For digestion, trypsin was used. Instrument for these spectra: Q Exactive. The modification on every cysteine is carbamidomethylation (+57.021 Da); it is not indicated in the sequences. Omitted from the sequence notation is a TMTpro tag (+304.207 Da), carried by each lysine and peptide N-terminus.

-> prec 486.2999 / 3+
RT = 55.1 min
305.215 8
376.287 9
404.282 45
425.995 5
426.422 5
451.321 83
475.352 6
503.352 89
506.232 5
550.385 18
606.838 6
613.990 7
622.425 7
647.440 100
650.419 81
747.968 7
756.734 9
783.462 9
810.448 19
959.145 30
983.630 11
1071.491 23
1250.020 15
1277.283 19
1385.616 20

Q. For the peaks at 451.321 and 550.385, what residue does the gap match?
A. The separation is 99.064, consistent with valine (V) at residue mass 99.068.

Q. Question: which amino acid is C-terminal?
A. K (lysine).

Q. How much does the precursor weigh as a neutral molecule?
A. Take the m/z, subtract 1.00728, multiply what remains by 3, and you get 1455.878 Da.

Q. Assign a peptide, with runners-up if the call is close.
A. VVFCPVK [99%]

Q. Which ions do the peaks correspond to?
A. y1 +K = 451.321, y2 +V = 550.385, y3 +P = 647.440, b1 +V = 404.282, b2 +V = 503.352, b3 +F = 650.419, b4 +C = 810.448, a1 = 376.287, a2 = 475.352, a3 = 622.425, whole tag = 305.215